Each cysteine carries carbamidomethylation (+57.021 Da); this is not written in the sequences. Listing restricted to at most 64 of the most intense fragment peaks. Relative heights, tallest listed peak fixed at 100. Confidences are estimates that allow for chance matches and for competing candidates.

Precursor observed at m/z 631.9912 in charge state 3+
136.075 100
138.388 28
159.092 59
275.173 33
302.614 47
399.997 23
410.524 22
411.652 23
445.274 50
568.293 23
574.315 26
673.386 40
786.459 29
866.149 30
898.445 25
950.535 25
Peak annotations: y(2) (275.173), y(4) (445.274), y(5) (574.315), y(6) (673.386), y(7) (786.459), Y immonium (136.075), W immonium (159.092)
Sequence: ESDNSLWIYLVEGIQK
Certainty: 90%
Modifications: none
Calculated mass: 1892.9520 Da
Mass error: -0.1 ppm
Bond coverage: 5 of 15
Source protein: Beta-xylosidase C-terminal Concanavalin A-like domain-containing protein (ASPBRDRAFT_51220, A0A1L9UUQ8)
Protein positions: 134-149
Species: Aspergillus brasiliensis
Neutral mass: 1892.952 Da
Order taken from the database: E1-Y9, G13-I14, Q15-K16

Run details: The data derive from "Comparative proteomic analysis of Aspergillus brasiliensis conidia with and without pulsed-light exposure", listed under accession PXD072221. Sample source (organism): Aspergillus brasiliensis CBS 101740. The sample: strain: CBS 101740; material: conidia; treatment: pulsed light; dose: 1.24 J/cm2. Proteolytic enzyme: trypsin. What were the spectra measured on? Q Exactive HF.